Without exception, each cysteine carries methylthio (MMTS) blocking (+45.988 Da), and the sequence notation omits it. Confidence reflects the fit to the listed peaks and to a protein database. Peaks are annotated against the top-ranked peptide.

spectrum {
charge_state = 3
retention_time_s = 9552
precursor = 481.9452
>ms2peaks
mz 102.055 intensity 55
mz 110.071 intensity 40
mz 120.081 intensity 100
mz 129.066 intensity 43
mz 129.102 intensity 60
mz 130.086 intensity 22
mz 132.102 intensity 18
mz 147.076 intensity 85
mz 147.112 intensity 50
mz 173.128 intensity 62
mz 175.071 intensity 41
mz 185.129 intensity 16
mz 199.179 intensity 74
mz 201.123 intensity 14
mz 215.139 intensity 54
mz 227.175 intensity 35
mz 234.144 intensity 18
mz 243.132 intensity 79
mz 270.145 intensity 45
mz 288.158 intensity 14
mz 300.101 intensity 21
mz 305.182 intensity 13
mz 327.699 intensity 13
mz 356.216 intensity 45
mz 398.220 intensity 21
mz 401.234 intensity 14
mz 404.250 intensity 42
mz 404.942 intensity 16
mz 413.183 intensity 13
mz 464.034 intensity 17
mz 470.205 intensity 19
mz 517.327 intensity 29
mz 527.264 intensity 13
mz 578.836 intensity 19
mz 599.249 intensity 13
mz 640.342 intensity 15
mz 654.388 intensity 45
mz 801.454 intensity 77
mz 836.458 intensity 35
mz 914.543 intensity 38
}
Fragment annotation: 147.11 (y(1)+ +K) | 234.14 (y(2)+ +S) | 305.18 (y(3)+ +A) | 404.25 (y(4)+ +V) | 517.33 (y(5)+ +I) | 654.39 (y(6)+ +H) | 327.70 (y(6)++) | 801.45 (y(7)+ +F) | 914.54 (y(8)+ +L) | 578.84 (y(10)++ +LE) | 175.07 (b(2)+ +SS) | 288.16 (b(3)+ +L) | 401.23 (b(4)+ +L) | 129.10 (y(1)-H2O+) | 130.09 (y(1)-NH3+) | 270.15 (b(3)-H2O+) | 147.08 (a(2)+) | 173.13 (int(SL-CO)) | 199.18 (int(LL-CO)) | 201.12 (int(SL)) | 215.14 (int(LE-CO)) | 227.18 (int(LL)) | 243.13 (int(LE)) | 356.22 (int(LLE)) | 398.22 (int(LFH)) | 102.06 (imm E) | 110.07 (imm H) | 120.08 (imm F)
Peptide candidates:
1) SSLLELFHIVASK - confident
Modifications: none | Formula: C67H110N16O19 | Backbone bonds with an ion: 11 of 12 | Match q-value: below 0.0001 | From protein: SPS-sensor component PTR3 (PTR3, P43606) | Precursor neutral mass: 1442.814 Da

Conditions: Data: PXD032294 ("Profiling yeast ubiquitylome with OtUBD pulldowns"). The sample comes from Saccharomyces cerevisiae. Recorded for this sample: material: whole cell lysate, affinity pulldown eluate; medium: YPD; time: mid-exponential phase. Digested with trypsin. Which instrument? Q Exactive.